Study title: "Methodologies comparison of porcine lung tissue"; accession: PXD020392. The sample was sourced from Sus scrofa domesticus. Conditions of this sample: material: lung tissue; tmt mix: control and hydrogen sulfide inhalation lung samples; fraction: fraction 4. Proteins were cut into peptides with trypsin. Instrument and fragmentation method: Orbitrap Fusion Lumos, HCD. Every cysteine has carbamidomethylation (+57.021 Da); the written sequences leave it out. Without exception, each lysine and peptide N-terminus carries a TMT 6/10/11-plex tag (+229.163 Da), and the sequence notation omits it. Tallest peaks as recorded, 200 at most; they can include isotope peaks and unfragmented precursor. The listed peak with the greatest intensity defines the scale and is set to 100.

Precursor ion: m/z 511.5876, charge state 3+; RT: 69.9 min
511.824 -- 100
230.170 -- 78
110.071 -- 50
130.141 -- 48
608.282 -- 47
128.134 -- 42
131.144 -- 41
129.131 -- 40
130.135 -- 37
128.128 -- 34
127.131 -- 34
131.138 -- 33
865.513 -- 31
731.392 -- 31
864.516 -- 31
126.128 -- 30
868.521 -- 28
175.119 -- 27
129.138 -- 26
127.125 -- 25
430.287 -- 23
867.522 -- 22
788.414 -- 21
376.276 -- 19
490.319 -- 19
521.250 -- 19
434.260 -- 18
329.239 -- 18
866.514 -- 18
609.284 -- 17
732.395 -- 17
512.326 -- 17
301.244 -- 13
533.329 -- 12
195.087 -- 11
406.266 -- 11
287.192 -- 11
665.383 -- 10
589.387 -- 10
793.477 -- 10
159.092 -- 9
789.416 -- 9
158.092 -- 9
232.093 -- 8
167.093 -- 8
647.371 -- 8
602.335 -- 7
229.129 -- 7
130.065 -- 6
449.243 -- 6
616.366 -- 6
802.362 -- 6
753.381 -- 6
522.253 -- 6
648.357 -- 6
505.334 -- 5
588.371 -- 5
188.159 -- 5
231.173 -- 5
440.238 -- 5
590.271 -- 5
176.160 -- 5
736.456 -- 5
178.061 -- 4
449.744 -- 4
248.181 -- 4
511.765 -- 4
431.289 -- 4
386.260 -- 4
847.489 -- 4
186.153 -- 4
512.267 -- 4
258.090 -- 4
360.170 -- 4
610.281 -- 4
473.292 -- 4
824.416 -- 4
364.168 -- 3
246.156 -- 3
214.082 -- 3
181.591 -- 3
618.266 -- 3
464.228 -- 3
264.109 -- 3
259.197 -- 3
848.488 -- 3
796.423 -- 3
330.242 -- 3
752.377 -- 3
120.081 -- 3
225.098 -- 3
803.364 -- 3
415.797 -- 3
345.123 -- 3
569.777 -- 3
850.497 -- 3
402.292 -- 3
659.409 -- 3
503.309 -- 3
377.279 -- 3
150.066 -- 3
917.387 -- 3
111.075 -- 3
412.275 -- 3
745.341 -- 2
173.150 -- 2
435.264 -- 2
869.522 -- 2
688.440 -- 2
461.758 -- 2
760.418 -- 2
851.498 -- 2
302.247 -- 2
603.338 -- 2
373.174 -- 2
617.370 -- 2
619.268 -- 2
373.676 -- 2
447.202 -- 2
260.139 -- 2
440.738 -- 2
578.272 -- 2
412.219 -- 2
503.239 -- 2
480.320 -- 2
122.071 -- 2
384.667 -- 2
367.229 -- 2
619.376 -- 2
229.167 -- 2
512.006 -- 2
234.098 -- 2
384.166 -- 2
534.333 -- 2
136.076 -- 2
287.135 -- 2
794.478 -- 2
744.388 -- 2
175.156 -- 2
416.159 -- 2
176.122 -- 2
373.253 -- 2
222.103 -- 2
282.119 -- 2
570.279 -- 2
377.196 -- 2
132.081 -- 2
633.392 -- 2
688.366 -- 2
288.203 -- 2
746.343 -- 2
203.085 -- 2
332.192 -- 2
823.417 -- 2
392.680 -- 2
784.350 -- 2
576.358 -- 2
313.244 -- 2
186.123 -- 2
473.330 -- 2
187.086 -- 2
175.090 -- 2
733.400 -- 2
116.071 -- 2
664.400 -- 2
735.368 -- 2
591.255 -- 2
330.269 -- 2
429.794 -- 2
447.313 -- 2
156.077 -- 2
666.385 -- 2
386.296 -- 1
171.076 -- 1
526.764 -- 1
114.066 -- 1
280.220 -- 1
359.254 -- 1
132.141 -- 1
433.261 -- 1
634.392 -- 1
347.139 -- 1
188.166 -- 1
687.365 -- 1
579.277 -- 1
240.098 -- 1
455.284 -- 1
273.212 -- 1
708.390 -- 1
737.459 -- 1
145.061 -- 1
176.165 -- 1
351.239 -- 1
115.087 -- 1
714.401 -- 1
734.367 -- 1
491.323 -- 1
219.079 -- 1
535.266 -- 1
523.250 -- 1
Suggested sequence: VTWDGHSGSMAR [99%]
Calculated monoisotopic mass: 1531.7405 Da; Precursor mass error: +0.3 ppm; Backbone bonds with an ion: 11 of 11
Identified fragments: 175.119: y1, 246.156: y2, 377.196: y3, 464.228: y4, 521.250: y5, 608.282: y6, 745.341: y7, 373.174: y7++, 802.362: y8, 917.387: y9, 329.239: b1, 430.287: b2, 616.366: b3, 731.392: b4, 788.414: b5, 535.266: b8++, 158.092: y1-NH3, 229.129: y2-NH3, 360.170: y3-NH3, 447.202: y4-NH3, 503.239: y5-H2O, 590.271: y6-H2O, 591.255: y6-NH3, 364.168: y7-H2O++, 784.350: y8-H2O, 392.680: y8-H2O++, 412.275: b2-H2O, 569.777: b9-H2O++, 301.244: a1, 402.292: a2, 588.371: a3, 760.418: a5, 214.082: internal-SGS-H2O, 232.093: internal-SGS, 264.109: internal-GHS-H2O, 282.119: internal-GHS, 347.139: internal-GSMA, 110.071: H immonium, 159.092: W immonium, 230.170: tag ion, 126.128: tag reporter, 127.125: tag reporter, 127.131: tag reporter, 128.128: tag reporter, 128.134: tag reporter, 129.131: tag reporter, 129.138: tag reporter, 130.135: tag reporter, 130.141: tag reporter, 131.138: tag reporter, 131.144: tag reporter, 111.075: H immonium iso1, 132.141: tag reporter iso1, 176.122: y1 iso1, 231.173: tag ion iso1, 302.247: a1 iso1, 330.242: b1 iso1, 373.676: y7++ iso1, 431.289: b2 iso1, 522.253: y5 iso1, 570.279: b9-H2O++ iso1, 609.284: y6 iso1, 617.370: b3 iso1, 732.395: b4 iso1, 733.400: b4 iso2, 746.343: y7 iso1, 789.416: b5 iso1, 803.364: y8 iso1